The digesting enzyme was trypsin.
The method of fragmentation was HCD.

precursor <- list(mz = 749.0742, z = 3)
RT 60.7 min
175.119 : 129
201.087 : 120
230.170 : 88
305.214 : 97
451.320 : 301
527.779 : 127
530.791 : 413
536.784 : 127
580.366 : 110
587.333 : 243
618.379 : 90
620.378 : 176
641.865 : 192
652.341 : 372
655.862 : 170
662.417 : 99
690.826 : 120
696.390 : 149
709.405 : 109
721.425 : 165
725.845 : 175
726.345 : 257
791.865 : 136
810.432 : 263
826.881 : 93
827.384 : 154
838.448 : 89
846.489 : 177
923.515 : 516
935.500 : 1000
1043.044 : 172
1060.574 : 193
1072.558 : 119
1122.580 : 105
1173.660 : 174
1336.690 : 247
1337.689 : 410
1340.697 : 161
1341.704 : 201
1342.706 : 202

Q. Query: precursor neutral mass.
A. Taking the proton mass 1.00728 off the m/z and then multiplying by 3 gives 2244.201 Da.

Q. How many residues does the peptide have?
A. 13 residues.

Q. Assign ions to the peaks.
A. y_1 = 451.320, y_2 = 580.366, y_3 = 709.405, y_4 = 838.448, y_5 = 935.500, y_6 = 1072.558, y_6++ = 536.784, b_3 = 696.390, b_4 = 810.432, b_5 = 923.515, b_6 = 1060.574, b_6++ = 530.791, b_7 = 1173.660, b_7++ = 587.333, b_8++ = 655.862, y_6-H2O++ = 527.779, tag ion = 305.214

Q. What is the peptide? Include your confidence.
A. (+304.21)-YLDNIHLHPEEEK(+304.21)
Conf.: 99%
Lower-ranked matches: n/a

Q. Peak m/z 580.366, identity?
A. That's y_2 at m/z 580.366, in other words the last 2 residues (EK), charge 1+.

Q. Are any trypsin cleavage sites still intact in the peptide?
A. Missed cleavages: none.